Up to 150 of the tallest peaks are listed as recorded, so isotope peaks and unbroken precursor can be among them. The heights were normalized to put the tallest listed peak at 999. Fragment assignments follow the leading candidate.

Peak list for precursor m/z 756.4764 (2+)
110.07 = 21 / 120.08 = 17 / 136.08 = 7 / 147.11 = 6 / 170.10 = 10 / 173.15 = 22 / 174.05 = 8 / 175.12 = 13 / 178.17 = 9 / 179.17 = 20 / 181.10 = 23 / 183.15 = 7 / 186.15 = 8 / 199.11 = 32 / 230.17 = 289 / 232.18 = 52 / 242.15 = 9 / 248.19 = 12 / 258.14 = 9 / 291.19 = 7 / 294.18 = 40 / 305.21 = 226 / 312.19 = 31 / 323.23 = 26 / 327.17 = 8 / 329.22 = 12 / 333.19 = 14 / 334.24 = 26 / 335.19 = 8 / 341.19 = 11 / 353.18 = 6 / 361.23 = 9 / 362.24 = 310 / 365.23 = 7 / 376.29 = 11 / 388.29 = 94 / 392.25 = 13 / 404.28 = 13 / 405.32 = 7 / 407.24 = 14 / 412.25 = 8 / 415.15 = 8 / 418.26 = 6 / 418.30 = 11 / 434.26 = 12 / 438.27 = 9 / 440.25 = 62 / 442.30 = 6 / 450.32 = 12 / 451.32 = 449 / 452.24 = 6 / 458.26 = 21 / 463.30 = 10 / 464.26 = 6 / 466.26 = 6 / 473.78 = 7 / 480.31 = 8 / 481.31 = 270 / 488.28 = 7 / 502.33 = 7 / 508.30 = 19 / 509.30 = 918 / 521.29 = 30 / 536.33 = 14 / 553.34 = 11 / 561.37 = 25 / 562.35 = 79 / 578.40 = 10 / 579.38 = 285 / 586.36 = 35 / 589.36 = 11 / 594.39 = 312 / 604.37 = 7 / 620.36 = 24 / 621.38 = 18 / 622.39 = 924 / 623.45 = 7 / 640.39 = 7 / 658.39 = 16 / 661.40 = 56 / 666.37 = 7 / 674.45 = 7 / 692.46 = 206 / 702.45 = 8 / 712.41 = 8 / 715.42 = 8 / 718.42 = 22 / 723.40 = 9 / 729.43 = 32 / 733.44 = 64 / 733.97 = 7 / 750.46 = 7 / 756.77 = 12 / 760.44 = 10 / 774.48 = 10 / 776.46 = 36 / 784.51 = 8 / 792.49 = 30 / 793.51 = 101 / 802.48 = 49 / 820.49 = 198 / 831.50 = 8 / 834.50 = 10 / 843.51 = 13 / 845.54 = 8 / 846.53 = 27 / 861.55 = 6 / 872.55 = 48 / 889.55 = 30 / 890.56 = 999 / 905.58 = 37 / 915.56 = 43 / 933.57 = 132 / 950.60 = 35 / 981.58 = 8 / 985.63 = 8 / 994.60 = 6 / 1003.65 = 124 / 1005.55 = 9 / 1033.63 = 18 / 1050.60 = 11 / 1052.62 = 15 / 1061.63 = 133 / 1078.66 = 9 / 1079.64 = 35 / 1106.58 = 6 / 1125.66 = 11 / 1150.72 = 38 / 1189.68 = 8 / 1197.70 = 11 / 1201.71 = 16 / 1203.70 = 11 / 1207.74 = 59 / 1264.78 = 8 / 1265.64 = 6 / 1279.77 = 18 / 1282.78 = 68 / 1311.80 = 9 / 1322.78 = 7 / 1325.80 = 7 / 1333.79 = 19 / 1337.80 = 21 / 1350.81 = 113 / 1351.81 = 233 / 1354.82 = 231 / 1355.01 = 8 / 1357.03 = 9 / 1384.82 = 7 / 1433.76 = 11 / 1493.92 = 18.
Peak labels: 120.08: immonium F, 181.10: int(PT-H2O), 199.11: int(PT), 242.15: int(LQ), 294.18: int(LPT-H2O), 305.21: whole tag, 312.19: int(LPT), 334.24: a1, 362.24: b1, 440.25: int(PTLQ), 451.32: y1, 481.31: a2, 502.33: y6++, 509.30: b2, 561.37: y2-H2O, 562.35: y2-NH3, 579.38: y2, 594.39: a3, 604.37: b3-H2O, 622.39: b3, 674.45: y3-H2O, 692.46: y3, 792.49: a5, 793.51: y4, 802.48: b5-H2O, 820.49: b5, 872.55: y5-H2O, 890.56: y5, 905.58: a6, 915.56: b6-H2O, 933.57: b6, 985.63: y6-H2O, 1003.65: y6, 1033.63: a7, 1061.63: b7, 1150.72: y7
Proposed peptide: [+304.2071]-GFLPTLQK[+304.2071], 99%
Mods: a TMTpro tag on the N-terminus and a TMTpro tag on K8
Elemental formula: C59[13C]14H120N12[15N]4O17
Monoisotopic mass: 1510.9368 Da
Mass error: +0.9 ppm
Explained intensity: 71%
Source protein: Peroxisomal acyl-coenzyme A oxidase 2 (Acox2, Q9QXD1)
Location: 304-311
Species: Mus musculus
Precursor neutral mass: 1510.938 Da

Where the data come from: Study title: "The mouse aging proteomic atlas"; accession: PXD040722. The biological material was derived from Mus musculus. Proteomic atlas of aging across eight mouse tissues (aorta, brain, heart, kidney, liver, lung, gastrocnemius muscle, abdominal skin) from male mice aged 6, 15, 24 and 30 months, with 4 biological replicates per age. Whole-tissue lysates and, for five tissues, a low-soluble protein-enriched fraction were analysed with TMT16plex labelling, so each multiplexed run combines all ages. Sample details: strain: C57BL/6J; genotype: wild type; mixed in run: ages 6, 15, 24 and 30 months. Proteolysis was carried out with trypsin. The mass spectrometer was Orbitrap Fusion Lumos.